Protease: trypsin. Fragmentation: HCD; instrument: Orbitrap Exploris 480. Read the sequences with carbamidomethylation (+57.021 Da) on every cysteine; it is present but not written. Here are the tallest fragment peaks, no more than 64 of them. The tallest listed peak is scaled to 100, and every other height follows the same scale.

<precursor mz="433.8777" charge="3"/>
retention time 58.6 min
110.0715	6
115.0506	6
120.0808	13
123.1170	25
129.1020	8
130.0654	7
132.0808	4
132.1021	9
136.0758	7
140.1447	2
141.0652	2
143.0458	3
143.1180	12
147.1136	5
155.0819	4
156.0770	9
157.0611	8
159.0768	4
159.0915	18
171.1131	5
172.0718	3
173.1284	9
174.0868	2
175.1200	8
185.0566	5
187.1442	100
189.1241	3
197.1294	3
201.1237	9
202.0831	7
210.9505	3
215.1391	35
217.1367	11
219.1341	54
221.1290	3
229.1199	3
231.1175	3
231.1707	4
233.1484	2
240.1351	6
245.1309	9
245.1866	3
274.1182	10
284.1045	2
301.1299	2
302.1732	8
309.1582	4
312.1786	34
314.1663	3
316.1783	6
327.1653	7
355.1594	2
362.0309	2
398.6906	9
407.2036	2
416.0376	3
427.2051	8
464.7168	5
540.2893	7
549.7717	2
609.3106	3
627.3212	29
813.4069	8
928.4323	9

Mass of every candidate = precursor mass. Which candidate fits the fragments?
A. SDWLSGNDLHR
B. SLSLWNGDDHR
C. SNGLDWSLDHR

Choice C (SNGLDWSLDHR). Matched b and y ions stand at 3 for A, 4 for B and 12 for C.

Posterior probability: 90%
Peak identities: {"y1": 175.1200, "y2": 312.1786, "y3": 427.2051, "y4": 540.2893, "y5": 627.3212, "y5++": 314.1663, "y6": 813.4069, "y6++": 407.2036, "y7": 928.4323, "y7++": 464.7168, "y9++": 549.7717, "b2": 202.0831, "y5-H2O": 609.3106, "y6-NH3++": 398.6906, "b2-NH3": 185.0566, "b4-NH3": 355.1594, "a2": 174.0868, "imm(H)": 110.0715, "imm(W)": 159.0915}